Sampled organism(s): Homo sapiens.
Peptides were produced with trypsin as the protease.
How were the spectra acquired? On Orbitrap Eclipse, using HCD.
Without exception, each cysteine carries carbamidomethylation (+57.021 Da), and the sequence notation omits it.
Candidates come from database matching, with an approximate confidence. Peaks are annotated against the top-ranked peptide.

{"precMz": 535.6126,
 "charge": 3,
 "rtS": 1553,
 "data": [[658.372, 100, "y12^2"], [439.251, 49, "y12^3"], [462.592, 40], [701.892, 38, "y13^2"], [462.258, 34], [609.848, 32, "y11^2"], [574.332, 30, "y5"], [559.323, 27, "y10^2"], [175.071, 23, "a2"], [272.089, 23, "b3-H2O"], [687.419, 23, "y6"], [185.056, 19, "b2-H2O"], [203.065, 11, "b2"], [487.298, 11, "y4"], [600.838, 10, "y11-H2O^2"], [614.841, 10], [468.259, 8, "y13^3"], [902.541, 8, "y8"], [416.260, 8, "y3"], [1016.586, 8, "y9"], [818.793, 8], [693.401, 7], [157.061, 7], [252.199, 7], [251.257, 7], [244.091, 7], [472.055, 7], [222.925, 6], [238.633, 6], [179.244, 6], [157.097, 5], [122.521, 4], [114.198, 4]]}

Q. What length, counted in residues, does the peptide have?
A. It has 15 residues.

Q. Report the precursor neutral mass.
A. 1603.816 Da, i.e. (m/z − 1.00728) × 3.

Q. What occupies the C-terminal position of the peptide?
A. Residue: arginine (R).

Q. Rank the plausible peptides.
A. DSSPTTNSKLSALQR
Match confidence: 0.99